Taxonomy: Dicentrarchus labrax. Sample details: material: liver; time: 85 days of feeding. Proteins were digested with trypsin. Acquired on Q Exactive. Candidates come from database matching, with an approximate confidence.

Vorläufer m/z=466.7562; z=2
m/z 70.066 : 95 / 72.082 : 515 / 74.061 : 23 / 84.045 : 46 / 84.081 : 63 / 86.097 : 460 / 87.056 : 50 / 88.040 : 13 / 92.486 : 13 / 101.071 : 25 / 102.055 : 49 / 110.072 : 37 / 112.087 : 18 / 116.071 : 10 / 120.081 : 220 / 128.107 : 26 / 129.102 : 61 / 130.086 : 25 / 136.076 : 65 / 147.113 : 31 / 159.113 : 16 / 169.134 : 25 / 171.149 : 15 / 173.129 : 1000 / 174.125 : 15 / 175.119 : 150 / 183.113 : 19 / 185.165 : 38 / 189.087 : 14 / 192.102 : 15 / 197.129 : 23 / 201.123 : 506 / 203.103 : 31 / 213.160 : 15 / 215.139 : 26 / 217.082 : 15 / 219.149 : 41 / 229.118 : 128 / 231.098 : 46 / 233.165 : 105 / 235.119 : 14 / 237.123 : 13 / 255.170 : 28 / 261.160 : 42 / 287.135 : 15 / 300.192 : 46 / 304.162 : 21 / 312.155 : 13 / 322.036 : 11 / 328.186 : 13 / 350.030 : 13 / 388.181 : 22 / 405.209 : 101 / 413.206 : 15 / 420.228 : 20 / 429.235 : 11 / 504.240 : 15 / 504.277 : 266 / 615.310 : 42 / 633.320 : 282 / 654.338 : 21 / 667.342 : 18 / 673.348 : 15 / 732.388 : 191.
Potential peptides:
1. SLVEVTER: 0.99
Formula: C39H69N11O15 | Monoisotopic mass: 931.4975 Da | Error: +0.4 ppm | Share of listed intensity explained: 76% | From protein: Presequence protease, mitochondrial (pitrm1, A0A8C4IBN6) | Position in protein: 995-1002 | Protein's organism: Dicentrarchus labrax | Residues whose order the peaks leave open: S1-L2
Matched peaks: 175.119 [y1], 304.162 [y2], 405.209 [y3], 504.277 [y4], 633.320 [y5], 732.388 [y6], 201.123 [b2], 300.192 [b3], 429.235 [b4], 287.135 [y2-NH3], 388.181 [y3-NH3], 615.310 [y5-H2O], 183.113 [b2-H2O], 173.129 [a2], 185.165 [int LV-CO], 203.103 [int TE-CO], 213.160 [int LV], 229.118 [int VE], 231.098 [int TE], 328.186 [int VEV], 72.082 [imm(V)], 74.061 [imm(T)], 84.045 [imm(E-H2O)], 86.097 [imm(L/I)], 102.055 [imm(E)], 112.087 [imm(R-NH3)]